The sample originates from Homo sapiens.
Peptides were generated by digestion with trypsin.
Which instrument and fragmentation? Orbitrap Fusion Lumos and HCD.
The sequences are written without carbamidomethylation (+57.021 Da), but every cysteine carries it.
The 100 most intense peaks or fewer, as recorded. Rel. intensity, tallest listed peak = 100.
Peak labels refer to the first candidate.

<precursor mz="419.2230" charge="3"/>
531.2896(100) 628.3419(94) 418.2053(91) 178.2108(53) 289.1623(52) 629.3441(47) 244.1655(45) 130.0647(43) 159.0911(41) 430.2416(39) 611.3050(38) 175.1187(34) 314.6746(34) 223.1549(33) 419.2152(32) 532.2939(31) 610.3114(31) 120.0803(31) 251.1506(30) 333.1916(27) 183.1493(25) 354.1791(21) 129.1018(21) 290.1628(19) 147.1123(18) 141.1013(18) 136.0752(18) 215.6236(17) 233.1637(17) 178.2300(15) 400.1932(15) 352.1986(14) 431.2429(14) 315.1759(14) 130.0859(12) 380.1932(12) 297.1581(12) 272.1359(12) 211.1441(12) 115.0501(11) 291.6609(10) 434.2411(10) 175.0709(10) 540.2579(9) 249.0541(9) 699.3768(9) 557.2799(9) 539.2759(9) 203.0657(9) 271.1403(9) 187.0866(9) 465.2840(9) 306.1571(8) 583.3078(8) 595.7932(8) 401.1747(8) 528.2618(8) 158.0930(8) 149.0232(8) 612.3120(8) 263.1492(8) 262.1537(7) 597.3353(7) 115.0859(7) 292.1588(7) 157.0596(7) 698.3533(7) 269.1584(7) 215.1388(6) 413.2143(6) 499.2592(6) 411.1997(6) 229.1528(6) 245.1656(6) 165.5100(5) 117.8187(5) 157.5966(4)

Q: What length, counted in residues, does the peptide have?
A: Length: 9 residues.

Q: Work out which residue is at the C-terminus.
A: Residue: arginine (R).

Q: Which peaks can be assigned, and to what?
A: [(175.1187, "y1 +R"), (289.1623, "y2 +N"), (531.2896, "y4 +LE"), (628.3419, "y5 +P"), (314.6746, "y5²⁺"), (699.3768, "y6 +A"), (557.2799, "b3 +QK(gg)W"), (158.0930, "y1-NH3"), (272.1359, "y2-NH3"), (400.1932, "y3-H2O"), (401.1747, "y3-NH3"), (354.1791, "b2-NH3"), (539.2759, "b3-H2O"), (540.2579, "b3-NH3"), (610.3114, "b4-H2O"), (183.1493, "PL-CO internal"), (211.1441, "PL internal"), (159.0911, "Imm-W"), (290.1628, "y2 M+1"), (315.1759, "y5²⁺ M+1"), (532.2939, "y4 M+1"), (629.3441, "y5 M+1")]

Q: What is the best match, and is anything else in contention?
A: {"QK(gg)WAPLENR": "99%"}

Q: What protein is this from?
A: Integrator complex assembly factor WDR73 (WDR73, Q6P4I2), residues 207 to 215.

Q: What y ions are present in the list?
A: y1, y2, y4, y5 and y6.

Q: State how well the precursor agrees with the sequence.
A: The deviation from the calculated m/z of 419.2229 is +0.2 ppm.

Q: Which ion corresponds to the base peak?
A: At m/z 531.2896: y4, corresponding to the last 4 residues (LENR), charge 1+.